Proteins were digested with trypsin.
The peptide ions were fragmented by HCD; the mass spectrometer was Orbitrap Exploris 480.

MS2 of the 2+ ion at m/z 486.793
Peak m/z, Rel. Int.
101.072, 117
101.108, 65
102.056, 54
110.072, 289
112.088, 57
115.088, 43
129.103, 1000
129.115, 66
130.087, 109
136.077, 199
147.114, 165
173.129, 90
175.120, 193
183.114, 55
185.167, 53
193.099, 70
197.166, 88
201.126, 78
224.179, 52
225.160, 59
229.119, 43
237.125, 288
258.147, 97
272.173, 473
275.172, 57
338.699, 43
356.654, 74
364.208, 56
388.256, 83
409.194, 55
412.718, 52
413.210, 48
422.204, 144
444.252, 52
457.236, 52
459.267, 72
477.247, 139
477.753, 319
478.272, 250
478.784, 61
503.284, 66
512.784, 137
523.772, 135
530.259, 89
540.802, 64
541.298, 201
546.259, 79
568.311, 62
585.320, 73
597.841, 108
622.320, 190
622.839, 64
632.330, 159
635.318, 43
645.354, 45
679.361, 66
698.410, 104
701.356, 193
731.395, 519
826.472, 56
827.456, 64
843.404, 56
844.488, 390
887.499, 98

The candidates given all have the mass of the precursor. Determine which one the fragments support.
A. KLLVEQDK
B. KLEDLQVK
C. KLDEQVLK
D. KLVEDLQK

D

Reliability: 0.99
What each peak is:
* 129.103 = y1-H2O
* 731.395 = y6
* 844.488 = y7
* 478.272 = precursor-NH3²⁺
* 147.114 = y1
* 632.330 = y5
* 101.072 = imm Q
* 130.087 = y1-NH3
* 698.410 = b6
* 258.147 = y2-NH3
* 388.256 = y3
* 585.320 = b5
* 503.284 = y4
* 101.108 = a1
* 827.456 = y7-NH3
* 225.160 = b2-NH3
* 275.172 = y2
* 826.472 = b7
* 102.056 = imm E
* 224.179 = b2-H2O